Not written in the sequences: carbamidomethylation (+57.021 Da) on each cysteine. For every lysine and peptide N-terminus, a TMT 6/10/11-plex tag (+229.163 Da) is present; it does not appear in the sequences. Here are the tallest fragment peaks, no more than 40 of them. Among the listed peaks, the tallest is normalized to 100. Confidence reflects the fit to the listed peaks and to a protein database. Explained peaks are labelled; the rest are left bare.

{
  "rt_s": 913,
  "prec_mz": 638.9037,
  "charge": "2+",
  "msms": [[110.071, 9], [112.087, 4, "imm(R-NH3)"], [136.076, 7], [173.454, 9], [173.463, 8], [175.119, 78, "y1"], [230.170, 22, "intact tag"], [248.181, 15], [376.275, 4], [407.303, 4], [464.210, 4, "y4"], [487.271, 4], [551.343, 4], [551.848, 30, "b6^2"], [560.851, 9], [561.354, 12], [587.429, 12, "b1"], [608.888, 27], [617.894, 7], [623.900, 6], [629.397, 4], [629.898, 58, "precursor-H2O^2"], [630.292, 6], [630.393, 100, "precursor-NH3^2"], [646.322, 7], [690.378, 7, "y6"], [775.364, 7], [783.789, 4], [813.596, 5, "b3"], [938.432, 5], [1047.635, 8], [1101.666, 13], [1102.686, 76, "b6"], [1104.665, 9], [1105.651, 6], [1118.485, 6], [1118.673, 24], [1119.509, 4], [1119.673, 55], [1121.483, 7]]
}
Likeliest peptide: KLLSSDR
Estimated confidence: 40%
Also possible: KIISSDR (40%); something unlisted (20%)
I/L variants: identical fragment masses.

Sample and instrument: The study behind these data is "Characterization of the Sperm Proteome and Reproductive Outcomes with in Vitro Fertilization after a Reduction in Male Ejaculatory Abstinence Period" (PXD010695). Origin (species): Homo sapiens. Conditions of this sample: material: sperm from semen; clinical group: normal. Protease for the digest: trypsin. Instrument and fragmentation method: Orbitrap Fusion, HCD.